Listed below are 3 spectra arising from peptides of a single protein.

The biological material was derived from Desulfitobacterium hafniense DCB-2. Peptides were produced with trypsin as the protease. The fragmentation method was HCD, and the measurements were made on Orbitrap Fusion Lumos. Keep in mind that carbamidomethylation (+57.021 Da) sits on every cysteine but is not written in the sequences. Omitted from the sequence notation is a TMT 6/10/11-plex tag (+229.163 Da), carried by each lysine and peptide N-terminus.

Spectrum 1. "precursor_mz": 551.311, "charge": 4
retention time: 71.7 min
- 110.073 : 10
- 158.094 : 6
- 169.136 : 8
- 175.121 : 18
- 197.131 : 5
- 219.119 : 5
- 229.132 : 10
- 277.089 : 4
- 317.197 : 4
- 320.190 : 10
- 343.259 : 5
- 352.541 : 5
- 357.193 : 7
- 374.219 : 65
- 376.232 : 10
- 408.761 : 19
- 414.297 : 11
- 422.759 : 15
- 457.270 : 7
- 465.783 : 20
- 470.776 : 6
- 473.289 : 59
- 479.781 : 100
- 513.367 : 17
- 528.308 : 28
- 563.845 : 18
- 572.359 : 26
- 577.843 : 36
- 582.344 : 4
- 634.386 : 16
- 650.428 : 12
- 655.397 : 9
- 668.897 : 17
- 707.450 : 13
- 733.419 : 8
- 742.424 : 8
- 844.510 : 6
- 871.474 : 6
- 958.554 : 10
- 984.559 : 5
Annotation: {"175.121": "y1 +R", "317.197": "y3 +AA", "374.219": "y4 +G", "473.289": "y5 +V", "572.359": "y6 +V", "343.259": "b1 +I", "414.297": "b2 +A", "513.367": "b3 +V", "650.428": "b4 +H", "707.450": "b5 +G", "844.510": "b6 +H", "422.759": "b6^2", "958.554": "b7 +N", "479.781": "b7^2", "320.190": "b7^3", "528.308": "b8^2 +P", "352.541": "b8^3", "577.843": "b9^2 +V", "634.386": "b10^2 +L", "742.424": "b12^2 +SE", "158.094": "y1-17", "229.132": "y2-17", "357.193": "y4-17", "655.397": "y7-64", "871.474": "y9-64", "984.559": "y10-64", "470.776": "b7-18^2", "668.897": "b11-18^2", "733.419": "b12-18^2", "169.136": "internal-PV-28", "197.131": "internal-PV", "277.089": "internal-EM[+15.9949]", "110.073": "imm H"}
Best candidate: IAVHGHNPVLSEM[+15.9949]VVGAAR - confident, 99%

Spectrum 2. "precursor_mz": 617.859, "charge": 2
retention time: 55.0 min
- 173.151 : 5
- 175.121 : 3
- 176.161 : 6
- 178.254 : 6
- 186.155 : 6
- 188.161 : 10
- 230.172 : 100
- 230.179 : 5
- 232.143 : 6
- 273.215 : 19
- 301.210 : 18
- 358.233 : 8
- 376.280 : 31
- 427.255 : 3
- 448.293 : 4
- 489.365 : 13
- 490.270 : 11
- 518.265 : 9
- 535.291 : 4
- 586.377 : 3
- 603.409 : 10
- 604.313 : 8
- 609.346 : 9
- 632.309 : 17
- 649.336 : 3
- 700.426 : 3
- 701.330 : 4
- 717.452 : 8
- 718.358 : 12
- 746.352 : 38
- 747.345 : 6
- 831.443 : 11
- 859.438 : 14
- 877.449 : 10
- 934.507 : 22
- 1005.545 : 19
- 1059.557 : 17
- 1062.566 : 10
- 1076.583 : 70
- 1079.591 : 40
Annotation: {"376.280": "y1 +K", "489.365": "y2 +L", "603.409": "y3 +N", "717.452": "y4 +N", "934.507": "y6 +GC", "301.210": "b1 +A", "358.233": "b2 +G", "518.265": "b3 +C", "632.309": "b4 +N", "746.352": "b5 +N", "859.438": "b6 +L", "586.377": "y3-17", "700.426": "y4-17", "273.215": "a1", "490.270": "a3", "604.313": "a4", "718.358": "a5", "831.443": "a6", "609.346": "precursor-17^2", "230.172": "tag ion"}
Best candidate: AGCNNLK - confident, 99%

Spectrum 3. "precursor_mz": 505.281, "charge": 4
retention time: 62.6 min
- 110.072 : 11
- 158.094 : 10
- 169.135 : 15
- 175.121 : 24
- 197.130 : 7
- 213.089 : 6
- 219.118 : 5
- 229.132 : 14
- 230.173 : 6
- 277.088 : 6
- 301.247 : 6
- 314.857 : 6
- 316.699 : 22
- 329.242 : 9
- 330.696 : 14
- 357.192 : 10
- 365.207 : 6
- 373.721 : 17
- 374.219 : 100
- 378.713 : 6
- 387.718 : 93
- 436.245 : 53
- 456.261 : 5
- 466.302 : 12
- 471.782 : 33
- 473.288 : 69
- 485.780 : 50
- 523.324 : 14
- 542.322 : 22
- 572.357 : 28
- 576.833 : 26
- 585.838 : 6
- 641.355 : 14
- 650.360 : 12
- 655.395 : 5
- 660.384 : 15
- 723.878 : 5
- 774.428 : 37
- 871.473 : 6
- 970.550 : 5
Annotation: {"175.121": "y1 +R", "374.219": "y4 +GAA", "473.288": "y5 +V", "572.357": "y6 +V", "329.242": "b1 +V", "466.302": "b2 +H", "523.324": "b3 +G", "660.384": "b4 +H", "330.696": "b4^2", "774.428": "b5 +N", "387.718": "b5^2", "436.245": "b6^2 +P", "970.550": "b7 +V", "485.780": "b7^2", "542.322": "b8^2 +L", "585.838": "b9^2 +S", "650.360": "b10^2 +E", "723.878": "b11^2 +M[+15.9949]", "158.094": "y1-17", "229.132": "y2-17", "357.192": "y4-17", "456.261": "y5-17", "655.395": "y7-64", "871.473": "y9-64", "378.713": "b5-18^2", "576.833": "b9-18^2", "641.355": "b10-18^2", "301.247": "a1", "169.135": "internal-PV-28", "197.130": "internal-PV", "277.088": "internal-EM[+15.9949]", "110.072": "imm H", "230.173": "tag ion"}
Best candidate: VHGHNPVLSEM[+15.9949]VVGAAR - confident, 99%

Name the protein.
Carbon monoxide dehydrogenase (Dhaf_2798, B8FXA3).

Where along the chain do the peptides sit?
IAVHGHNPVLSEMVVGAAR (277-295), VHGHNPVLSEMVVGAAR (279-295), AGCNNLK (465-471).

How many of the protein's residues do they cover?
26/672 residues (4%).